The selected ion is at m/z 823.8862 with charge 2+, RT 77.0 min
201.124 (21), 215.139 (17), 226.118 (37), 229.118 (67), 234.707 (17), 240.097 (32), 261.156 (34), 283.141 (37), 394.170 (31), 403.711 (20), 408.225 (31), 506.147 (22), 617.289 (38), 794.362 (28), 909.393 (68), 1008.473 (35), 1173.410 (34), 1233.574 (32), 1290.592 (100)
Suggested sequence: VEQGPQVDEEQFNK 99%
Chemical formula: C70H107N19O27
Theoretical neutral mass: 1645.7584 Da
Explained intensity: 75%
Bonds covered: 8 of 13
Measured neutral mass: 1645.758 Da
Order not fixed by the main ion series: V1-E2, P5-Q6, E9-Q11, N13-K14
Ion assignments:
ion	m/z
a2	201.124
internal PQ	226.118
b2	229.118
y2	261.156
internal QGP	283.141
y3	408.225
y10++	617.289
y6	794.362
y7	909.393
y8	1008.473
y10	1233.574
y11	1290.592

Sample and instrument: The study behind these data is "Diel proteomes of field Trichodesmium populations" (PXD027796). Sample conditions: organism: Trichodesmium; material: colonies of mixed morphology; setting: open ocean surface, subtropical Atlantic; extract: SDS protein extract, tryptic digest. The protein sample was treated with trypsin for digestion. Spectrometer: Q Exactive HF.